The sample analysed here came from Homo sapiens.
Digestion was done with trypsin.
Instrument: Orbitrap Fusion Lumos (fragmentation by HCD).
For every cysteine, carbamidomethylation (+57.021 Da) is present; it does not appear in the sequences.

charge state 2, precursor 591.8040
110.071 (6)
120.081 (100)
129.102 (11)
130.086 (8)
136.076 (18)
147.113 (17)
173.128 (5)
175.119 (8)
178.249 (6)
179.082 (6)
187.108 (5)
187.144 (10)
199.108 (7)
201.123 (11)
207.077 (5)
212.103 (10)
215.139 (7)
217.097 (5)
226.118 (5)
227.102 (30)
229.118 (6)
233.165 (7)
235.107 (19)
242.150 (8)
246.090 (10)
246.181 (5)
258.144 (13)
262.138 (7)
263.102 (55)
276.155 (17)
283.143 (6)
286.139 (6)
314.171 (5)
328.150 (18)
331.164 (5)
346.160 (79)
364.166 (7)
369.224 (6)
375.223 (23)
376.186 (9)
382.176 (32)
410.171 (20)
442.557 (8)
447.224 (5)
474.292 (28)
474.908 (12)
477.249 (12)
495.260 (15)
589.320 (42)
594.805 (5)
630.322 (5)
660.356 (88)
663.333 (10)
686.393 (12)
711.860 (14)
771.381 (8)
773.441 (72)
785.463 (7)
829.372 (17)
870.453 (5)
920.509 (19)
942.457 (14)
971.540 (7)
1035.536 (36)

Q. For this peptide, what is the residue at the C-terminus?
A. The residue is lysine (K).

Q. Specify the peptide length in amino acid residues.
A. Residues: 10.

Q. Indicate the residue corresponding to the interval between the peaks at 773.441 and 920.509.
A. The gap equals 147.068 and corresponds to phenylalanine (F), which has a residue mass of 147.068.

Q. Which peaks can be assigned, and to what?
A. y1 147.113; y2 276.155; y3 375.223; y4 474.292; y5 589.320; y6 660.356; y7 773.441; y8 920.509; y9 1035.536; b2 263.102; b3 410.171; y1-H2O 129.102; y1-NH3 130.086; y2-H2O 258.144; a2 235.107; a3 382.176; VE-CO internal 201.123; VE internal 229.118; ADV internal 286.139; DVV internal 314.171; N(deam)FI internal 376.186; N(deam)FIA internal 447.224; imm. F 120.081

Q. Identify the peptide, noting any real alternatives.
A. FN(deam)FIADVVEK
Estimated confidence: 0.99

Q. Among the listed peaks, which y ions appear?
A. y1, y2, y3, y4, y5, y6, y7, y8 and y9.

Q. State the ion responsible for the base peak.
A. The m/z 120.081 peak is imm. F, meaning the immonium ion of phenylalanine.

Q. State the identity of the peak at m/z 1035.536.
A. m/z 1035.536 is assigned as y9, that is, the last 9 residues (NFIADVVEK), charge 1+.

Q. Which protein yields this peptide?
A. Serine protease HTRA3 (HTRA3, P83110), residues 140 to 149.